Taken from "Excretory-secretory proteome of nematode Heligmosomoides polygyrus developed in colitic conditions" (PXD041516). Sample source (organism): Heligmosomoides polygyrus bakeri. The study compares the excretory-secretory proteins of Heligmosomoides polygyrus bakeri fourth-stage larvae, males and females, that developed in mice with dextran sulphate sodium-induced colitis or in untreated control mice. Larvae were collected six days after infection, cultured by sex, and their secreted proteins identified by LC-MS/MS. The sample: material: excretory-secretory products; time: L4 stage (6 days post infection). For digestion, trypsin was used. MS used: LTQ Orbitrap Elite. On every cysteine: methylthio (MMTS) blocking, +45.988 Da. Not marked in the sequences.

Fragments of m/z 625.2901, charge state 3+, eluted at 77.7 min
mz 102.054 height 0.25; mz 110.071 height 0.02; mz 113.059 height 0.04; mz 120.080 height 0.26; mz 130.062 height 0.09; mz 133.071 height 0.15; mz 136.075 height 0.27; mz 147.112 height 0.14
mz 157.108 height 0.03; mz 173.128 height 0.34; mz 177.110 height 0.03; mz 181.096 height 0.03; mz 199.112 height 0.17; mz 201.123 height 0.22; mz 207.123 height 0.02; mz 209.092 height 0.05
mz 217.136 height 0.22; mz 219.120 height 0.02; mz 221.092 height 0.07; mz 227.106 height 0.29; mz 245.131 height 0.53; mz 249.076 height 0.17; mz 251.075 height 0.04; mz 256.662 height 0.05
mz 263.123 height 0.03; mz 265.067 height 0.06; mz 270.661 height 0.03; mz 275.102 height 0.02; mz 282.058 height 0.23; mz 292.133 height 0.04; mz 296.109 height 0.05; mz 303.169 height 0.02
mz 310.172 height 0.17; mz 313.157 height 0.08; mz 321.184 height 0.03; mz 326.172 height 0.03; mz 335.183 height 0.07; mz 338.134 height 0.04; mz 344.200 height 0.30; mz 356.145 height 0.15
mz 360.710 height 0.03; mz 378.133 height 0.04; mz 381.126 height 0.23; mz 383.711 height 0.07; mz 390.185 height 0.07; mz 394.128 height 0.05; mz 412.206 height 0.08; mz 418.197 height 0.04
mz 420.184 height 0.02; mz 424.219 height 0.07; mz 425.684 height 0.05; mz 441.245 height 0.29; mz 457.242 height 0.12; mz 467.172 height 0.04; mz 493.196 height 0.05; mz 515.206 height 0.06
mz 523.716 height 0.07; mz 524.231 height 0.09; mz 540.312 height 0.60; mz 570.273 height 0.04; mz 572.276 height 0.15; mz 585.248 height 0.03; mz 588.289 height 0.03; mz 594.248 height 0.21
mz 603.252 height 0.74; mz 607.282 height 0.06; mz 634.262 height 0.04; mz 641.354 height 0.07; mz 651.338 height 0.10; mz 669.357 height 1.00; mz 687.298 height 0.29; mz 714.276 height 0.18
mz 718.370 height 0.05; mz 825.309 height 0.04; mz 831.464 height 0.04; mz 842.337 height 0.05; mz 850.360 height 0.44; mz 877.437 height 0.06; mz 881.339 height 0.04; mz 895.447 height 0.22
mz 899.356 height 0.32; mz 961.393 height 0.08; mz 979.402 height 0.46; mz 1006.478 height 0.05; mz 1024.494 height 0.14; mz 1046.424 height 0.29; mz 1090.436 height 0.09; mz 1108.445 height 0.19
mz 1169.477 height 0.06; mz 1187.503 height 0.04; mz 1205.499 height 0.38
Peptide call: KPSQVEPEEYDDFYK
Estimated probability: 99%
Theoretical neutral mass: 1872.8418 Da | Error: +3.6 ppm | Share of listed intensity explained: 54% | Bonds covered: 10 of 14 | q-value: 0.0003 | Residues the ladder does not order: K1-Q4, F13-Y14
Labelled peaks:
147.11 → y1
457.24 → y3
572.28 → y4
687.30 → y5
850.36 → y6
425.68 → y6(2+)
979.40 → y7
1108.45 → y8
1205.50 → y9
603.25 → y9(2+)
441.25 → b4
540.31 → b5
270.66 → b5(2+)
669.36 → b6
335.18 → b6(2+)
383.71 → b7(2+)
895.45 → b8
1024.49 → b9
961.39 → y7-H2O
1090.44 → y8-H2O
594.25 → y9-H2O(2+)
424.22 → b4-NH3
326.17 → b6-H2O(2+)
877.44 → b8-H2O
1006.48 → b9-H2O
338.13 → int. EPE-H2O
356.15 → int. EPE
102.05 → imm(E)
120.08 → imm(F)
136.08 → imm(Y)